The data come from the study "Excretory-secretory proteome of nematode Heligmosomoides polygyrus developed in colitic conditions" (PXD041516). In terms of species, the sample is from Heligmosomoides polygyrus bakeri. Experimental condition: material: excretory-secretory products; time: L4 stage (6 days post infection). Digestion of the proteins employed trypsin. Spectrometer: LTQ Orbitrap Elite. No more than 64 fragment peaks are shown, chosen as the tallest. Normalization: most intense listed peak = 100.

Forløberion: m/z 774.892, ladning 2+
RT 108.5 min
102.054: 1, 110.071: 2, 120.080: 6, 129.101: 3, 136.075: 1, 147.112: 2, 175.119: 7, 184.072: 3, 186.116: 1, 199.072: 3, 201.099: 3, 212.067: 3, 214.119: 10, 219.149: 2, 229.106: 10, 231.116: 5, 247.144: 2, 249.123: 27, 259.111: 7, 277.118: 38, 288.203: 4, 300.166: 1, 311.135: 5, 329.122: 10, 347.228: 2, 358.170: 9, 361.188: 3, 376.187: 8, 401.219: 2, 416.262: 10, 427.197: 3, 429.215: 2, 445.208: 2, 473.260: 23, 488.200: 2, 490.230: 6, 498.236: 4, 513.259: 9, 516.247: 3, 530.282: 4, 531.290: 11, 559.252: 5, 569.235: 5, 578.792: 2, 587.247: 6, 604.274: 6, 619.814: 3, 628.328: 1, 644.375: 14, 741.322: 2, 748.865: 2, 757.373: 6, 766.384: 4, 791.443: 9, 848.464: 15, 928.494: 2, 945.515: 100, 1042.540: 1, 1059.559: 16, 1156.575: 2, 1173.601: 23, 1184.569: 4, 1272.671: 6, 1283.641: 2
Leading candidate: EFVNNPGFLDQIR, probability 99%
Modifications: none
Chemical formula: C70H105N19O21
Calculated mass: 1547.7732 Da
Intensity explained: 76%
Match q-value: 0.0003
Protein: Alpha-1,4 glucan phosphorylase (HPBE_LOCUS17290, A0A3P8EHV5)
Neutral mass: 1547.769 Da
Residues the ladder does not order: E1-F2
Marked peaks: 102.054 = a1, 120.080 = imm F, 175.119 = y1, 214.119 = int(VN), 219.149 = int(FV-CO), 247.144 = int(FV), 249.123 = a2, 259.111 = b2-H2O, 277.118 = b2, 288.203 = y2, 361.188 = int(FVN), 376.187 = b3, 416.262 = y3, 473.260 = y8(2+), 490.230 = b4, 530.282 = y9(2+), 531.290 = y4, 578.792 = y10-NH3(2+), 587.247 = b5-NH3, 604.274 = b5, 628.328 = y11-NH3(2+), 644.375 = y5, 741.322 = b7-NH3, 766.384 = prec-NH3(2+), 791.443 = y6, 848.464 = y7, 928.494 = y8-NH3, 945.515 = y8, 1042.540 = y9-NH3, 1059.559 = y9, 1156.575 = y10-NH3, 1173.601 = y10, 1272.671 = y11